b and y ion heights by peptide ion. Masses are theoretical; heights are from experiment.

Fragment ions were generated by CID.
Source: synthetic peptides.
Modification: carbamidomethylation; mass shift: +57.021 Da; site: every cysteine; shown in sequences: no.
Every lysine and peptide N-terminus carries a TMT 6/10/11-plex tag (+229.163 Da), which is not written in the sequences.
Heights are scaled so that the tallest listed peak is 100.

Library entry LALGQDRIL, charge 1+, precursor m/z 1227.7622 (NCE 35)
343.254/3 b1
401.287/39 y3
414.291/15 b2
516.314/2 y4
527.375/21 b3
584.397/12 b4
644.373/2 y5
701.394/8 y6
712.456/18 b5
814.478/10 y7
827.482/99 b6
885.515/22 y8
983.584/100 b7
1096.668/44 b8

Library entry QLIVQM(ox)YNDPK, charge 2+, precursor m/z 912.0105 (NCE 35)
358.229/4 b1
376.276/5 y1
471.313/9 b2
473.328/100 y2
570.781/1 y7(2+)
584.397/13 b3
588.355/2 y3
683.465/10 b4
702.398/2 y4
811.524/7 b5
865.462/3 y5
958.559/3 b6
1012.497/3 y6
1121.623/2 b7
1140.556/4 y7
1235.666/2 b8
1239.624/4 y8
1350.693/56 b9
1352.708/20 y9
1465.792/1 y10

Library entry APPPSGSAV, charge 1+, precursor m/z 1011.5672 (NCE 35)
517.262/4 y6
614.314/12 y7
711.367/100 y8
823.451/2 b7
894.488/4 b8

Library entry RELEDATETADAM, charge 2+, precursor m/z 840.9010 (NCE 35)
522.780/2 b7(2+)
587.301/10 b8(2+)
637.250/1 y6
637.825/5 b9(2+)
673.344/8 b10(2+)
730.857/100 b11(2+)
757.441/11 b4
766.375/32 b12(2+)
809.335/37 y8
872.468/15 b5
943.505/2 b6
1044.552/1 b7
1173.595/3 b8

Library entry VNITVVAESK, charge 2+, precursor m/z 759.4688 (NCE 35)
329.239/30 b1
376.276/36 y1
431.266/1 y6(2+)
443.282/49 b2
463.308/80 y2
481.790/3 y7(2+)
556.366/66 b3
592.350/27 y3
595.353/5 y9(2+)
657.413/69 b4
663.387/100 y4
762.456/3 y5
855.550/59 b6
861.524/49 y6
926.587/26 b7
962.572/91 y7
1055.630/41 b8
1075.656/18 y8
1142.662/15 b9
1189.699/61 y9

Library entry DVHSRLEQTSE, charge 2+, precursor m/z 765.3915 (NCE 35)
235.092/2 y2
336.140/2 y3
345.197/95 b1
412.732/22 b5(2+)
444.266/37 b2
464.199/4 y4
469.274/18 b6(2+)
533.796/100 b7(2+)
543.762/2 y9(2+)
581.324/38 b3
593.241/5 y5
597.825/83 b8(2+)
648.349/45 b9(2+)
668.357/17 b4
691.865/79 b10(2+)
706.325/3 y6
824.458/14 b5
862.427/14 y7
937.542/8 b6
949.458/43 y8
1066.584/24 b7
1086.517/61 y9
1185.586/91 y10
1194.643/7 b8
1295.691/1 b9

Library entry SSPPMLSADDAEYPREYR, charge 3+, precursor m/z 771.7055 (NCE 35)
317.202/7 b1
338.182/52 y2
360.693/5 y5(2+)
404.234/11 b2
442.225/41 y6(2+)
467.225/4 y3
501.287/4 b3
506.746/2 y7(2+)
542.265/75 y8(2+)
598.340/2 b4
599.778/46 y9(2+)
623.326/2 y4
657.291/5 y10(2+)
692.810/5 y11(2+)
720.379/9 y5
729.380/27 b5
736.326/18 y12(2+)
792.868/5 y13(2+)
842.464/18 b6
858.388/4 y14(2+)
883.442/5 y6
906.915/7 y15(2+)
923.946/12 b15(2+)
929.496/7 b7
955.441/23 y16(2+)
988.467/100 b16(2+)
998.957/9 y17(2+)
1000.534/7 b8
1012.485/4 y7
1069.999/16 b17(2+)
1083.522/7 y8
1115.560/23 b9
1198.549/4 y9
1230.587/29 b10
1384.613/2 y11
1430.667/7 b12

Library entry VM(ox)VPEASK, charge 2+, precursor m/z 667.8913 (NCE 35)
329.239/24 b1
376.276/12 y1
380.724/3 y5(2+)
463.308/9 y2
476.274/21 b2
534.345/27 y3
575.342/40 b3
760.440/100 y5
801.438/16 b5
859.509/16 y6
872.475/5 b6
959.507/6 b7
1006.544/19 y7